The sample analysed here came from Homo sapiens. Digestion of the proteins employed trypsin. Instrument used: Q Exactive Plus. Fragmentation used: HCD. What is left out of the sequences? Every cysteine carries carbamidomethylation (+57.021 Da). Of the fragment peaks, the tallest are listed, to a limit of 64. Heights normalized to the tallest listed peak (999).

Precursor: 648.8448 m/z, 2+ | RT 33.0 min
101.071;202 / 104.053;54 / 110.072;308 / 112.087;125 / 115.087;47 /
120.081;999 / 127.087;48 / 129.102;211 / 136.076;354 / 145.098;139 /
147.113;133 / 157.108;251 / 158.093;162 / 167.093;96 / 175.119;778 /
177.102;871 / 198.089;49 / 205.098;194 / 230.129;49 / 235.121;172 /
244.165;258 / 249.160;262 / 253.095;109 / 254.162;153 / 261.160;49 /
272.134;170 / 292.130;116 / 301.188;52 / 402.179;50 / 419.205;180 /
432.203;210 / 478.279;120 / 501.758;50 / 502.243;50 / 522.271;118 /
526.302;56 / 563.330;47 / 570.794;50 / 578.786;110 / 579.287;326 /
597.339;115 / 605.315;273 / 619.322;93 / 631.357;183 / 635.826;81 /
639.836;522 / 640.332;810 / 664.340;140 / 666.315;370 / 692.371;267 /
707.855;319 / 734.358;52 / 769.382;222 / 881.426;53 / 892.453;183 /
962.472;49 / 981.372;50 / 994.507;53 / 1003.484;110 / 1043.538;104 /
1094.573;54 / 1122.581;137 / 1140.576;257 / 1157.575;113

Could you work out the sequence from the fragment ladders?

The precursor ion at m/z 648.8448 carries charge 2+, so its neutral mass is 1295.675 Da.

y series, C-terminal end first, starting from the mass of water plus a proton (19.018):
y1 175.119: +156.101 = R
y? 563.330: +388.211 = an open gap
y? 692.371: +129.041 = E
y? 1140.576: +448.205 = an open gap
What is left from the last y ion to MH+: 156.11 = R

With a proton (1.007) as the starting point, the b ladder from the N-terminus reads:
b2 254.162: +253.155 = possibly P + R (order not shown)
b? 605.315: +351.153 = an open gap
b? 734.358: +129.043 = E
b? 881.426: +147.068 = F
b? 994.507: +113.081 = L/I
Step from the final b ion to the whole peptide (MH+ - H2O): 284.16 = possibly Q + R (order not shown)

Given the precursor mass, the b ion at 254.162 and the y ion at 1140.576 break bonds that are 97.05 apart: P
Given the precursor mass, the b ion at 994.507 and the y ion at 175.119 break bonds that are 128.06 apart: Q

So far the sequence reads RP<351.153>EFLQR, with masses in place of the unread parts. Each L may be isoleucine.

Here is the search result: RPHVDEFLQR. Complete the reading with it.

351.153: HVD, 351.154 by calculation
Whole peptide: calculated 1295.673 Da, measured 1295.675.

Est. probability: 0.99
Matched peaks:
101.07 → imm Q
110.07 → imm H
112.09 → imm R-NH3
120.08 → imm F
157.11 → y1-H2O
158.09 → y1-NH3
175.12 → y1
235.12 → PH internal
254.16 → b2
261.16 → FL internal
522.27 → y8 2+
563.33 → y4
570.79 → y9 2+
605.32 → b5
639.84 → precursor-H2O 2+
640.33 → precursor-NH3 2+
692.37 → y5
734.36 → b6
881.43 → b7
994.51 → b8
1140.58 → y9